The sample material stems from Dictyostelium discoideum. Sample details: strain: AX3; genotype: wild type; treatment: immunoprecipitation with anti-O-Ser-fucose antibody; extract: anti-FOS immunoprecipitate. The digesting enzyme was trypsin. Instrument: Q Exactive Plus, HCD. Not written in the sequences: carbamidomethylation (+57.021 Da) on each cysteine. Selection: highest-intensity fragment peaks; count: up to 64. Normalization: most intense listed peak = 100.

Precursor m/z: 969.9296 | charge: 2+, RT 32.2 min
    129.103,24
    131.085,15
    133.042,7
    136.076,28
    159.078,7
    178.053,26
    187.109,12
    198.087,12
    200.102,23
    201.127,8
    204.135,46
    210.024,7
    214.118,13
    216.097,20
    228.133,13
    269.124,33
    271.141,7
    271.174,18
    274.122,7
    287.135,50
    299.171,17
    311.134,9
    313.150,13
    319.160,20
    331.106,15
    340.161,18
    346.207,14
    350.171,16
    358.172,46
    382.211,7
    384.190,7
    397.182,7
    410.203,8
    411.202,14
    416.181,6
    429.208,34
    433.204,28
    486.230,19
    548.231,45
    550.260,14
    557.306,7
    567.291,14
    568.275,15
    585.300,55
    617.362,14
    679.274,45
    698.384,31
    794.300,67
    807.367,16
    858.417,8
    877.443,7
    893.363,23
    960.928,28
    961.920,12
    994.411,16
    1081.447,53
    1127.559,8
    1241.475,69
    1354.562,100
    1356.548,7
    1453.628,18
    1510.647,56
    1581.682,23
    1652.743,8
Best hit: ASQAAGVLCSTVDMDNDGK
P(correct): 99%
Mods: only the fixed ones
Formula: C76H127N23O32S2
Calculated mass: 1937.8459 Da
Mass error: -0.6 ppm
Explained intensity: 81%
Backbone bonds with an ion: 16 of 18
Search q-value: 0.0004
Source protein: Calcium-binding protein G (cbpG, Q54QT8)
Protein positions: 49-67
Protein's organism: Dictyostelium discoideum
Stretches of unproven order: A1-S2, G18-K19
Annotation:
    129.103,24 <y1-H2O>
    131.085,15 <none>
    133.042,7 <imm(C(cam))>
    136.076,28 <none>
    159.078,7 <b2>
    178.053,26 <none>
    187.109,12 <y2-NH3>
    198.087,12 <internal SQ-H2O>
    200.102,23 <internal QA>
    201.127,8 <none>
    204.135,46 <y2>
    210.024,7 <none>
    214.118,13 <none>
    216.097,20 <internal SQ>
    228.133,13 <internal AGV>
    269.124,33 <b3-H2O>
    271.141,7 <internal QAA>
    271.174,18 <none>
    274.122,7 <internal LC>
    287.135,50 <b3>
    299.171,17 <internal AAGV>
    311.134,9 <none>
    313.150,13 <none>
    319.160,20 <y3>
    331.106,15 <none>
    340.161,18 <b4-H2O>
    346.207,14 <none>
    350.171,16 <none>
    358.172,46 <b4>
    382.211,7 <none>
    384.190,7 <none>
    397.182,7 <none>
    410.203,8 <none>
    411.202,14 <b5-H2O>
    416.181,6 <y4-NH3>
    429.208,34 <b5>
    433.204,28 <y4>
    486.230,19 <b6>
    548.231,45 <y5>
    550.260,14 <none>
    557.306,7 <a7>
    567.291,14 <b7-H2O>
    568.275,15 <b7-NH3>
    585.300,55 <b7>
    617.362,14 <none>
    679.274,45 <y6>
    698.384,31 <b8>
    794.300,67 <y7>
    807.367,16 <none>
    858.417,8 <b9>
    877.443,7 <none>
    893.363,23 <y8>
    960.928,28 <prec-H2O++>
    961.920,12 <none>
    994.411,16 <y9>
    1081.447,53 <y10>
    1127.559,8 <b12-H2O>
    1241.475,69 <y11>
    1354.562,100 <y12>
    1356.548,7 <none>
    1453.628,18 <y13>
    1510.647,56 <y14>
    1581.682,23 <y15>
    1652.743,8 <y16>